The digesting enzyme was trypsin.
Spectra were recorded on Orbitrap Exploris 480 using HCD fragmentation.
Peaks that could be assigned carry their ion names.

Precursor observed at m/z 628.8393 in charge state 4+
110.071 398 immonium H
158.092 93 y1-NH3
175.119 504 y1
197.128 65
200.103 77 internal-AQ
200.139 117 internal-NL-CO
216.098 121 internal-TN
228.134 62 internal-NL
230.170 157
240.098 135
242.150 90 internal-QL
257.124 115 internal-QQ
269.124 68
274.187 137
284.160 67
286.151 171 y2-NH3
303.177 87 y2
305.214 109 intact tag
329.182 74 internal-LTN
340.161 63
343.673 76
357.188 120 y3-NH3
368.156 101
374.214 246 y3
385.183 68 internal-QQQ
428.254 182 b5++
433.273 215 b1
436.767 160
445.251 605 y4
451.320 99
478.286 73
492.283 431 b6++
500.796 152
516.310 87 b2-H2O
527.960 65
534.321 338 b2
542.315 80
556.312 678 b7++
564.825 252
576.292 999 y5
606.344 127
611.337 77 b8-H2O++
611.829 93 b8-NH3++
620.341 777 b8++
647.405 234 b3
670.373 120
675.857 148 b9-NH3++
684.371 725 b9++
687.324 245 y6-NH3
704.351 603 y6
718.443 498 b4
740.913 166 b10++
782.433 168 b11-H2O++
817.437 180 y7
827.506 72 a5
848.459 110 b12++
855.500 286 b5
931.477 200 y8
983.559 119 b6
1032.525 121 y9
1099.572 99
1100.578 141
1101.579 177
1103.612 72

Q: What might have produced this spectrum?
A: (tmtpro)-QTIAHQQQQLTNLQMAAQR
Reliability: 99%